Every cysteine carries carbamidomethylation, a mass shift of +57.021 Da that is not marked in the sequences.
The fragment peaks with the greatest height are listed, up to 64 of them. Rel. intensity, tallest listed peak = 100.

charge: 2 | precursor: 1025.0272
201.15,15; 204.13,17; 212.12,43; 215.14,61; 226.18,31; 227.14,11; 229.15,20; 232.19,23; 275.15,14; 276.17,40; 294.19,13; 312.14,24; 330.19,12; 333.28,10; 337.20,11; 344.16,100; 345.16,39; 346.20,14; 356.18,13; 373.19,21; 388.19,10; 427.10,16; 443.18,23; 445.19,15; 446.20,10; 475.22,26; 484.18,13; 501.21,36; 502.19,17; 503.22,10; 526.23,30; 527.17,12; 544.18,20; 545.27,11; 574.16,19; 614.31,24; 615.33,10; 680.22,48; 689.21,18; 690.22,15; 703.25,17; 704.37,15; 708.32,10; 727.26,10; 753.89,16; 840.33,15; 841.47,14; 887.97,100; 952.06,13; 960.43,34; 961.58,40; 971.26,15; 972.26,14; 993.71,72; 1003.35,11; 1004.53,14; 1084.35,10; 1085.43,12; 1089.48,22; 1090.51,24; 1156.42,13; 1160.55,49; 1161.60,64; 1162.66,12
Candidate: M[Oxidation]KPGAFQIAEGTITINEGR
Reliability: 99%
PTMs: oxidation on M1 | Share of listed intensity explained: 26% | Bond coverage: 8 of 18 | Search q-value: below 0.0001 | Protein's organism: Bacillus subtilis | Observed mass: 2048.040 Da | Stretches of unproven order: M1-K2, G4-A5, F6-I8, A9-E10, G11-I13, T14-I15, N16-E17, G18-R19
Ion assignments:
232.19  y2
475.22  y4
689.21  y6
960.43  y9
1160.55  y11
276.17  b2
373.19  b3
501.21  b5
344.16  y3-NH3
356.18  b3-NH3
484.18  b5-NH3
1089.48  y10 or b10

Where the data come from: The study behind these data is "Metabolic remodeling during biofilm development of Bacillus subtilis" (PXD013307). Sample from Bacillus subtilis subsp. subtilis NCIB 3610 = ATCC 6051 = DSM 10. Conditions of this sample: strain: NCIB 3610; material: pellicle biofilm cells; time: 32 h. The proteins underwent trypsin digestion. Fragmentation | HCD. Fragment tolerance: 0.5 m/z.